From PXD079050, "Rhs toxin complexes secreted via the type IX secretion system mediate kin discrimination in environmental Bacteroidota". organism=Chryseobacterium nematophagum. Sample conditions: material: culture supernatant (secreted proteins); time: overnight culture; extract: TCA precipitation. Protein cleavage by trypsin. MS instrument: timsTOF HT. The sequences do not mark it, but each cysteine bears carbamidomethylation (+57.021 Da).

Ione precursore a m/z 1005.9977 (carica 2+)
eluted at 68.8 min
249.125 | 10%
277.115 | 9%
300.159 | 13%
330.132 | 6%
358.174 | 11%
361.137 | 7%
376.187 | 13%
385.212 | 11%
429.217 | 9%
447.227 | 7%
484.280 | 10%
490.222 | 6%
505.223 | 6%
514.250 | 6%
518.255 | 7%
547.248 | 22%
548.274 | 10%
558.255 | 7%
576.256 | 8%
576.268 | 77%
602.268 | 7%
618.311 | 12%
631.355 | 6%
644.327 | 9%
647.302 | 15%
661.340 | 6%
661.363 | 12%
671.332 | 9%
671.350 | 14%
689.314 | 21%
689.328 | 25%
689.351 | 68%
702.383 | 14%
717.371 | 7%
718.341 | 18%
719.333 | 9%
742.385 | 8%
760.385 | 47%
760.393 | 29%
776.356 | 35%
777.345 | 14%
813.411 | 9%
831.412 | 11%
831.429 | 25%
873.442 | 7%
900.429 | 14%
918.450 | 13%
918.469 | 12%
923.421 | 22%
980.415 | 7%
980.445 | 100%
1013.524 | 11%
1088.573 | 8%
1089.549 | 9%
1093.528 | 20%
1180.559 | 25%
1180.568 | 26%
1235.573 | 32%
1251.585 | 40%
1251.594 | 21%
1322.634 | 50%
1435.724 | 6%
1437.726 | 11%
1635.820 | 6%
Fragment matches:
y4 490.222
y5 547.248
y7 689.314
y8 776.356
y9 923.421
y10 980.445
y11 1093.528
y12 1180.559
y13 1251.594
y14 1322.634
y15 1435.724
b2 277.115
b3 376.187
b4 447.227
b5 576.268
b6 689.351
b7 760.385
b8 831.429
b9 918.450
b11 1088.573
b17 1635.820
b3-H2O 358.174
b4-H2O 429.217
b5-H2O 558.255
b6-H2O 671.332
b7-H2O 742.385
b8-H2O 813.411
b9-H2O 900.429
b10-H2O 1013.524
a2 249.125
a5 548.274
Candidate peptides:
* EFVAEIAASLGFSAAGNNDK, very strong
Mods: none
Elemental formula: C88H135N23O31
Calculated mass: 2009.9694 Da
Precursor error: +5.7 ppm
Explained intensity: 62%
From protein: DUF58 domain-containing protein (D1631_07960, A0A3M7LF96)
Location: 100-119
Neutral mass: 2009.981 Da
Order taken from the database: E1-F2, N18-K20